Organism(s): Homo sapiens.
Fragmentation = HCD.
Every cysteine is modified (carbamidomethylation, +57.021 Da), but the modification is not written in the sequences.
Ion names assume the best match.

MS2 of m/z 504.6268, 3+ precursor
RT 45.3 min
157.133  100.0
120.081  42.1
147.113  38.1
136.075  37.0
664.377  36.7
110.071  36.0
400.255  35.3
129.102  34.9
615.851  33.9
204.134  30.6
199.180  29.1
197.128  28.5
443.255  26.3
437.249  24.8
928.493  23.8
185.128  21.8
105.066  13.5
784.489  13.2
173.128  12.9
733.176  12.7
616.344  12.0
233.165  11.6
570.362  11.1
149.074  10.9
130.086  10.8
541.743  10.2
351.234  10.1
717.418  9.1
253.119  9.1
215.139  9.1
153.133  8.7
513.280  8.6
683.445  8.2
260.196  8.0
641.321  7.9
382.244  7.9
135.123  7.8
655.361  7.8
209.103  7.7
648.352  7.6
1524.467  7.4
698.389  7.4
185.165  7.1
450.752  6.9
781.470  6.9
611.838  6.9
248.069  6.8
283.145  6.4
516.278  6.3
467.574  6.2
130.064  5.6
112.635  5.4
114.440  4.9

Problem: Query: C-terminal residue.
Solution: It is lysine (K).

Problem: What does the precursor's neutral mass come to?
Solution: The neutral mass is 1510.859 Da, from (m/z − 1.00728) × 3.

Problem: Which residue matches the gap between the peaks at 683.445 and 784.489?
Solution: The gap equals 101.044 and corresponds to threonine (T), which has a residue mass of 101.048.

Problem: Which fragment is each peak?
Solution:
| m/z | ion |
|---|---|
| 147.11 | y1 |
| 204.13 | y2 |
| 400.26 | y4 |
| 570.36 | y6 |
| 683.45 | y7 |
| 784.49 | y8 |
| 615.85 | y12(2+) |
| 664.38 | y13(2+) |
| 443.26 | y13(3+) |
| 185.13 | b2 |
| 129.10 | y1-H2O |
| 130.09 | y1-NH3 |
| 382.24 | y4-H2O |
| 157.13 | a2 |
| 197.13 | internal-PV |
| 209.10 | internal-AH |
| 215.14 | internal-TL |
| 110.07 | Imm-H |

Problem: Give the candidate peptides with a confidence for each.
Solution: ALPTAHHTLGLPVGK
Certainty: high, 99%
Competing matches: none